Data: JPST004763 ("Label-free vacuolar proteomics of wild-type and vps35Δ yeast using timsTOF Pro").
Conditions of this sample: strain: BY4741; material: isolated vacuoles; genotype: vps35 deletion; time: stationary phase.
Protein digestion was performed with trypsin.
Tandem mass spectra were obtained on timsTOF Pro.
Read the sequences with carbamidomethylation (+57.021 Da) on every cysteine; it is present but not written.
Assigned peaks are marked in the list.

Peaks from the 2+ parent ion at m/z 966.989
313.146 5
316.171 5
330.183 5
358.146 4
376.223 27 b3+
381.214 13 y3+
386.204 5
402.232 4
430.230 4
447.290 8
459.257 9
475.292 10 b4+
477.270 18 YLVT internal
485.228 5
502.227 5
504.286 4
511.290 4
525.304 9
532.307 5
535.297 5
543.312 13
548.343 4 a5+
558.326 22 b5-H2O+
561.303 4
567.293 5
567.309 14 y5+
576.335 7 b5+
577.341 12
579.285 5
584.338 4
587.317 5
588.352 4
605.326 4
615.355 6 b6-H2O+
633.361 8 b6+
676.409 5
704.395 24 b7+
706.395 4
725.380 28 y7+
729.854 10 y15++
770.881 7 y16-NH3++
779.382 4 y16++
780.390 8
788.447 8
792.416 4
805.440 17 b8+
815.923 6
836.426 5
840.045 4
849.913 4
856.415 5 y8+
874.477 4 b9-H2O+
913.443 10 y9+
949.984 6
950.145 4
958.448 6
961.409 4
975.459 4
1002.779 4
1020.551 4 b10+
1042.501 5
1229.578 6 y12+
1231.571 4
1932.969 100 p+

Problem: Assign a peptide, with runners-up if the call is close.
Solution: {"VYLVTGATSQGMGTSVAYK": "99%"}

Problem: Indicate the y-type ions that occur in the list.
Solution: y3, y5, y7, y8, y9, y12, y15 and y16.

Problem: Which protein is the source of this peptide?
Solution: Uncharacterized oxidoreductase YNL181W (PBR1, P53878), residues 55 to 73.

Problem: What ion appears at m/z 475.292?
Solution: The ion b4+ gives the peak at m/z 475.292; it corresponds to the first 4 residues (VYLV), charge 1+.